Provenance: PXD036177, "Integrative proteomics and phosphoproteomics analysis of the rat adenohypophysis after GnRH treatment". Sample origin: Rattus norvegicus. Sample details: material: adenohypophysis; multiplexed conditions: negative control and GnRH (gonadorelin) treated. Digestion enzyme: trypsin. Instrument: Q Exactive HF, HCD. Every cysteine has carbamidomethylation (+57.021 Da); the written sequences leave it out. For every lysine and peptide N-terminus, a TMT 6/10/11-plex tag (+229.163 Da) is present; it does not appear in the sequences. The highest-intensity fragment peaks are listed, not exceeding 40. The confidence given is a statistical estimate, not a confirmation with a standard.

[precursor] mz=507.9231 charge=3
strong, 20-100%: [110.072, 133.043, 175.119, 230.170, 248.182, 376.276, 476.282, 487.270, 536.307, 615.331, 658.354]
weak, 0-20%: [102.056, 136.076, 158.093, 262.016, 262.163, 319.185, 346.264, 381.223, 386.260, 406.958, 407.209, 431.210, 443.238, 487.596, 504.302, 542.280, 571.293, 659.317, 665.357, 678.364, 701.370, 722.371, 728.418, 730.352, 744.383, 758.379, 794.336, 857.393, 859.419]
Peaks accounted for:
| m/z | ion |
|---|---|
| 175.119 | y1 +R |
| 794.336 | y7 |
| 487.270 | b3 +AAD |
| 615.331 | b4 +Q |
| 728.418 | b5 +I |
| 158.093 | y1-NH3 |
| 443.238 | y4-CH4SO |
| 730.352 | y7-CH4SO |
| 102.056 | imm. E |
| 230.170 | intact tag |
Matches:
  AADQIASEQGM[Oxidation]R, 0.90
Calculated monoisotopic mass: 1520.7456 Da
Mass error: +1.2 ppm
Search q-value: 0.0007
From protein: Golgin subfamily A member 1 (Golga1, A6JEW1)
Position in protein: 427-438
Organism: Rattus norvegicus
Order taken from the database: A1-D3, A6-M11